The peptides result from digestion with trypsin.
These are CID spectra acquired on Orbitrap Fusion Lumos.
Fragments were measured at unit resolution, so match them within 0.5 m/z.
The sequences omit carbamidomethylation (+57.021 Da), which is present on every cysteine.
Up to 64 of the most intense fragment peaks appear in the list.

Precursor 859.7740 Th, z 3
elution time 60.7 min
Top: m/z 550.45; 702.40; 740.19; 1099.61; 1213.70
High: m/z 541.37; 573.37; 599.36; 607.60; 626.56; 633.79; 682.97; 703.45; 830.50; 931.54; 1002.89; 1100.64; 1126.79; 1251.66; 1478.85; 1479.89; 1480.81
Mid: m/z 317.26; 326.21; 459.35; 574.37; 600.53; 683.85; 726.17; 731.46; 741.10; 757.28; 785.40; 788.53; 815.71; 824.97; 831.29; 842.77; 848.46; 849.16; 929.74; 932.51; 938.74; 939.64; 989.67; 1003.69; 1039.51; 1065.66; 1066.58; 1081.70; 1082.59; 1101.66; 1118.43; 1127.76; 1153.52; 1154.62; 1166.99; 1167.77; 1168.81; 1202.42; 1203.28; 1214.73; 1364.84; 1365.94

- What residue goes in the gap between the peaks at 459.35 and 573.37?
  gap=114.02; residue=asparagine (N); residue mass=114.04

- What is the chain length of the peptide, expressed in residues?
  Number of residues: 24.

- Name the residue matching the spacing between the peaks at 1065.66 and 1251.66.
  For a gap of 186.00, the match is tryptophan (W), with residue mass 186.08.

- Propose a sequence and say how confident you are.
  LLVPAMHTAMWLNPATQENAAAAR (firm, 99%)

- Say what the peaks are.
  - y11, 1099.61
- y11(2+), 550.45
- b13(2+), 740.19
- y7, 702.40
- y12, 1213.70
- y11+i, 1100.64
- y9, 931.54
- b13, 1478.85
- y6, 573.37
- b13+i, 1479.89
- y8, 830.50
- y21(2+), 1126.79
- b11(2+), 626.56
- b12(2+), 682.97
- y12(2+), 607.60
- b11, 1251.66
- y7+i, 703.45
- b12, 1364.84
- y5, 459.35
- b10, 1065.66
- y9+i, 932.51
- y12+i, 1214.73
- y3, 317.26
- b17(2+), 938.74
- b12+i, 1365.94
- b10+i, 1066.58
- y14(2+), 757.28
- b23(2+), 1202.42
- b14(2+), 788.53
- y11-NH3, 1082.59
- y16-H2O(2+), 849.16
- b17-H2O(2+), 929.74
- y6+i, 574.37
- b3, 326.21

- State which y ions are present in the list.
  y3, y5, y6, y7, y8, y9, y11, y12, y14 and y21.

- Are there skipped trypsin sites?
  No missed sites.

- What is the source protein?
  Coenzyme A biosynthesis bifunctional protein CoaBC (coaBC, A0A9X5LV05), residues 113 to 136.

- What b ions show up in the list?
  b3, b10, b11, b12, b13, b14, b17 and b23.